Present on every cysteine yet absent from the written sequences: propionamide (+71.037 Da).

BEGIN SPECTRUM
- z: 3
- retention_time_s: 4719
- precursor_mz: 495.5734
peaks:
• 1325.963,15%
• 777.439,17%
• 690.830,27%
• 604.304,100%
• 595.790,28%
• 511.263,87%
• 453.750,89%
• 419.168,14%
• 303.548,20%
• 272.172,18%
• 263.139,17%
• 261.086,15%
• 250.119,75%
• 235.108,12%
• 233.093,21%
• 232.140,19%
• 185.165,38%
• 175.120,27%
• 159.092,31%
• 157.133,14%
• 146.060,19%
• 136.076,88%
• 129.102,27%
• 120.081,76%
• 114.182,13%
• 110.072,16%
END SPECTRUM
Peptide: NYWDFSFPRPR (99%)
Mods: none; Elemental formula: C71H93N19O17; Precursor mass error: -0.9 ppm; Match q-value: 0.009; Order taken from the database: N1-Y2, F5-R9
Annotation: 120.081 = imm(F); 136.076 = imm(Y); 159.092 = imm(W); 175.120 = y1; 235.108 = int. FS; 250.119 = a2; 261.086 = b2-NH3; 272.172 = y2; 453.750 = y7^2; 511.263 = y8^2; 595.790 = y9-NH3^2; 604.304 = y9^2

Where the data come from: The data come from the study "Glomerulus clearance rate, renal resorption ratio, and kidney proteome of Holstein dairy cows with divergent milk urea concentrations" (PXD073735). The biological source of the sample is Bos taurus. Sample details: strain: German Holstein; material: kidney cortex and medulla; medium: total mixed ration, 15% crude protein. Proteins were subjected to digestion with trypsin. Measured on Q Exactive HF.